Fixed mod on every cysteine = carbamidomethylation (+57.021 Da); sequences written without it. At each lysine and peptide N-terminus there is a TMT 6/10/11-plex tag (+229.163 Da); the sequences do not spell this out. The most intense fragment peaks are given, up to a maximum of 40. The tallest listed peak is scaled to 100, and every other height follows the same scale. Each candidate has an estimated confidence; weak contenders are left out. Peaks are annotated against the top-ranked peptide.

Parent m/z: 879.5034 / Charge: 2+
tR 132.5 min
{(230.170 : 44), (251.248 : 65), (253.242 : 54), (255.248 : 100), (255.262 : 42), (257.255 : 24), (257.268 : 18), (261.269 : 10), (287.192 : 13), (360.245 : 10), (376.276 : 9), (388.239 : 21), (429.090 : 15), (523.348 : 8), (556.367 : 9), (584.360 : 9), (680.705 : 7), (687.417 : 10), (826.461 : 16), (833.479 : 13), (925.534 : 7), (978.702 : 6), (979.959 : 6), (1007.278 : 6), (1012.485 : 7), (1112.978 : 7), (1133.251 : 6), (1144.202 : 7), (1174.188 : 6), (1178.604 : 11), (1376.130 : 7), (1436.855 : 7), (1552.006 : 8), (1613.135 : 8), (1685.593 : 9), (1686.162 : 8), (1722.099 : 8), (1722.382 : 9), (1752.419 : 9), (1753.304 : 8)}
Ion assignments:
cleaved tag	230.170
b2	388.239
b6	826.461
y4	833.479
b1	287.192
a2	360.245
b4	584.360
y1	376.276
a4	556.367
y2	523.348
b7	925.534
Possible identities:
1. GTPVQNVYFFK: almost certain, 99%
Chemical formula: C79[13C]8H130N16[15N]2O20 | Theoretical neutral mass: 1756.9918 Da | Mass error: +0.3 ppm | Matched intensity: 24% | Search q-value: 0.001 | Source protein: Vitronectin b (A0A3Q2CYT4) | Taxon: Cyprinodon variegatus | Observed mass: 1756.992 Da | Order not shown by the fragments: P3-V4, Q5-N6, Y8-F9

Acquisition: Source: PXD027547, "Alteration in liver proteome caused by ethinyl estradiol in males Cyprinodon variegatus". Material from Cyprinodon variegatus was analysed. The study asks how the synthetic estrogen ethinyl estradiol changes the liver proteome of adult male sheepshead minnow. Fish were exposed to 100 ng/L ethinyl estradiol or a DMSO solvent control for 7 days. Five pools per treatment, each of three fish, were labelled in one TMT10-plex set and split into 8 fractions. Conditions of this sample: run type: fraction series; material: liver; sex: male; TMT mix: 5 ethinyl estradiol 100 ng/L pools and 5 solvent control (DMSO) pools; time: 7 days exposure. Proteins were cut into peptides with trypsin. Analysis was carried out on LTQ Orbitrap Elite.